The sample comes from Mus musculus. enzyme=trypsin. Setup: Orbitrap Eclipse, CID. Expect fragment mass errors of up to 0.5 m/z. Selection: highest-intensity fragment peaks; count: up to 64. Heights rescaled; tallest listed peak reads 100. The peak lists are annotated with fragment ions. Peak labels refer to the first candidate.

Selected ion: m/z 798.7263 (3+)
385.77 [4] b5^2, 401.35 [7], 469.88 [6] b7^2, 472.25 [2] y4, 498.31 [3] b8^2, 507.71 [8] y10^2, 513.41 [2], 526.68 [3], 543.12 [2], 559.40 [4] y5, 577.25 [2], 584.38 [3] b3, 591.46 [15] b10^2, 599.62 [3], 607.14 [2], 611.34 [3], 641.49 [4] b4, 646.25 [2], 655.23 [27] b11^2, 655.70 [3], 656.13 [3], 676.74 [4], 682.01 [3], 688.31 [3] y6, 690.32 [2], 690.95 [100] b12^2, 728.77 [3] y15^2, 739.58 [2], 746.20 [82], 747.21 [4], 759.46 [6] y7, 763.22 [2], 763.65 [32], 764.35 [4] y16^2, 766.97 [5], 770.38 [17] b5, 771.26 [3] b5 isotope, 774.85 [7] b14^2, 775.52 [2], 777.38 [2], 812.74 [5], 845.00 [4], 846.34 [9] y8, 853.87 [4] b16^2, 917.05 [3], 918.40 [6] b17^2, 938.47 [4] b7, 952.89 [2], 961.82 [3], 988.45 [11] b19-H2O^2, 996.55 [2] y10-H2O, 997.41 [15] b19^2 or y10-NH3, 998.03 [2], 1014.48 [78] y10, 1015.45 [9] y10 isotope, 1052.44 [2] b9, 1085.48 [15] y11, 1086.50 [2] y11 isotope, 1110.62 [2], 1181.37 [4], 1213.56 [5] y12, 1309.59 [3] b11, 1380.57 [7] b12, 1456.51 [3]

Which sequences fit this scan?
{"[+304.2071]-HAAGEPAGGEQAPASAESAPER": "99%"}

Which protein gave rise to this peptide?
APC membrane recruitment protein 2 (Amer2, Q8CCJ4), residues 252 to 273.

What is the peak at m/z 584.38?
Identity of m/z 584.38: b3 - the first 3 residues (HAA), charge 1+.

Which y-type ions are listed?
y4, y5, y6, y7, y8, y10, y11, y12, y15 and y16.

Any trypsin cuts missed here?
Zero missed sites.